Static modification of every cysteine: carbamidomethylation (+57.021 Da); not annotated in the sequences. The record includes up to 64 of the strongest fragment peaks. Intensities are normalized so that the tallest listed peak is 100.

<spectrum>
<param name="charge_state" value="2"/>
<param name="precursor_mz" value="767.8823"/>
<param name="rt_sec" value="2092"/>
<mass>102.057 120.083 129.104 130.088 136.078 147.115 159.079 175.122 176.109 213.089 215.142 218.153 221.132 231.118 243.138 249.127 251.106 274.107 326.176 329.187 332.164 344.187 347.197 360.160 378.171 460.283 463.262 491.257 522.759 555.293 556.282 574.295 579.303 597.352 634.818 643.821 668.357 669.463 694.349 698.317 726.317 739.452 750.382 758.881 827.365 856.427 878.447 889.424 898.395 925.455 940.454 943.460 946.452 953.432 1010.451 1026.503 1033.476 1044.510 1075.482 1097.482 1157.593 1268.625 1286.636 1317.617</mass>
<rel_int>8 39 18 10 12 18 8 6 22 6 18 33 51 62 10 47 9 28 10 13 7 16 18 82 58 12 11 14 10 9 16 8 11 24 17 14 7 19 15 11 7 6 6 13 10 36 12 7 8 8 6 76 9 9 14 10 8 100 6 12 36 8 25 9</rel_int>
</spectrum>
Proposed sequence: FTELTSSGDHIEAK (confident, 99%)
Molecular formula: C66H103N17O25; Monoisotopic mass: 1533.7311 Da; Error: +12.3 ppm; Explained intensity: 76%; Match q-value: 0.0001
Assigned peaks:
102.06,imm(E)
120.08,imm(F)
129.10,y(1)-18
130.09,y(1)-17
147.12,y(1)
215.14,internal-LT
218.15,y(2)
221.13,a(2)
231.12,b(2)-18
243.14,internal-EL
249.13,b(2)
326.18,internal-TEL-18
329.19,y(3)-18
344.19,internal-TEL
347.20,y(3)
360.16,b(3)-18
378.17,b(3)
460.28,y(4)
463.26,a(4)
491.26,b(4)
522.76,y(10)^2+
574.30,b(5)-18
579.30,y(11)^2+
634.82,y(12)-18^2+
643.82,y(12)^2+
694.35,y(13)^2+
758.88,prec-18^2+
856.43,y(8)
925.46,y(9)-18
943.46,y(9)
1026.50,y(10)-18
1044.51,y(10)
1075.48,b(10)
1157.59,y(11)
1268.63,y(12)-18
1286.64,y(12)
1317.62,b(12)

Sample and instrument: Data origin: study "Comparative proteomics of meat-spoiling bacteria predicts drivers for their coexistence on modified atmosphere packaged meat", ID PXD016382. Experimental condition: material: bacterial cells; medium: meat simulation medium; time: exponential growth phase. The peptides come from proteins digested with trypsin. Mass spectrometer Q Exactive HF-X, fragmentation HCD.